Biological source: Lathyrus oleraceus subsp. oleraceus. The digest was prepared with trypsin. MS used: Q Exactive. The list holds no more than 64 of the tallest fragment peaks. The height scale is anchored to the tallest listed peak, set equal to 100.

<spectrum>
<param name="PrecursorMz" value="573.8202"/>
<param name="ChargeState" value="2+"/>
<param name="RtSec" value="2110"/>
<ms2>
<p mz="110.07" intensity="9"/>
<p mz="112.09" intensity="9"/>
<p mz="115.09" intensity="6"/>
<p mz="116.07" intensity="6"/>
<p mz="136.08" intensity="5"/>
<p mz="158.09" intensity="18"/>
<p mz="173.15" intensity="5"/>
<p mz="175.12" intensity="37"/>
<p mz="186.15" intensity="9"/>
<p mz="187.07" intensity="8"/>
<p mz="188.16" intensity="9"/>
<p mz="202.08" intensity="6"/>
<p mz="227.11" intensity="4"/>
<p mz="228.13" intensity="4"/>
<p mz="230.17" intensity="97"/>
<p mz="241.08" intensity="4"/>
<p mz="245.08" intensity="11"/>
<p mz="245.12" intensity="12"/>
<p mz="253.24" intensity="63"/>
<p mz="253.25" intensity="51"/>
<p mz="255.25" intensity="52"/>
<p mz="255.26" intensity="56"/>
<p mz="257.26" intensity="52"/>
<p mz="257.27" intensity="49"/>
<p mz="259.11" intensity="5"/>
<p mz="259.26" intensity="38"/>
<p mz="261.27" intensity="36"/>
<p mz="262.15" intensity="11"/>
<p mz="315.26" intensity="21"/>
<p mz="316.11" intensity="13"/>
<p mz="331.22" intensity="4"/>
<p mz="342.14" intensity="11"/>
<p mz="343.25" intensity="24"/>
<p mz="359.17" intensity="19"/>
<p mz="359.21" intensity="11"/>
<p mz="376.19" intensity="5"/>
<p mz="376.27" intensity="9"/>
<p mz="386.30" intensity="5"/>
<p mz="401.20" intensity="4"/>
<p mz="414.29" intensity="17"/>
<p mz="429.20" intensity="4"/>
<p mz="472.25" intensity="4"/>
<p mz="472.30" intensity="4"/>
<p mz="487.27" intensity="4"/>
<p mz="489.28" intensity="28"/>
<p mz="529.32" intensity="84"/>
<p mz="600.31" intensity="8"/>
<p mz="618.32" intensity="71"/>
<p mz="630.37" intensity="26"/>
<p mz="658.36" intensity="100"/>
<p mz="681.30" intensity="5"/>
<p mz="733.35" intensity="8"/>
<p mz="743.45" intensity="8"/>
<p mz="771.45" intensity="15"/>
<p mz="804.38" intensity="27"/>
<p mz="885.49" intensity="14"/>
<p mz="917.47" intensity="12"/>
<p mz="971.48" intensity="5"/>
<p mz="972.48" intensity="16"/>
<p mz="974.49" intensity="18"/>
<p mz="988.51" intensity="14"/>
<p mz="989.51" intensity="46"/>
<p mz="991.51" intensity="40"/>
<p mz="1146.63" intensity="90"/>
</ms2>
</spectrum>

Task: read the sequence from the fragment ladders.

The 2+ precursor at m/z 573.8202 corresponds to a neutral mass of 1145.626 Da.

In the y series, reading runs from the C-terminus and begins at water plus a proton (19.018):
y1 175.12: +156.10 = R
y2 262.15: +87.03 = S
y3 376.19: +114.04 = N
y4 489.28: +113.09 = L/I
y5 618.32: +129.04 = E
y6 733.35: +115.03 = D
y7 804.38: +71.03 = A
Intact peptide (MH+) less the final y ion: 342.25 = L/I with the terminal +229.16

The b ions, taken from the N-terminus, build up from a proton (1.007):
b1 343.25: +342.24 = L/I with the terminal +229.16
b2 414.29: +71.04 = A
b3 529.32: +115.03 = D
b4 658.36: +129.04 = E
b5 771.45: +113.09 = L/I
b6 885.49: +114.04 = N
Mass difference, last b ion to MH+ minus H2O: 243.13 = a gap that could be R + S

The matching peptide is [TMT6plex]-LADEINSR; 1145.624 Da is its calculated mass. Caveat: nothing in these steps tells L from I.

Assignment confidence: high
Matched peaks: 112.09 is R-NH3 immonium; 158.09 is y(1)-NH3; 175.12 is y(1); 230.17 is cleaved tag; 245.12 is y(2)-NH3; 262.15 is y(2); 315.26 is a(1); 316.11 is int ADE; 343.25 is b(1); 359.17 is y(3)-NH3; 376.19 is y(3); 386.30 is a(2); 414.29 is b(2); 429.20 is int ADEI; 472.25 is y(4)-NH3; 489.28 is y(4); 529.32 is b(3); 600.31 is y(5)-H2O; 618.32 is y(5); 630.37 is a(4); 658.36 is b(4); 733.35 is y(6); 743.45 is a(5); 771.45 is b(5); 804.38 is y(7); 885.49 is b(6); 1146.63 is precursor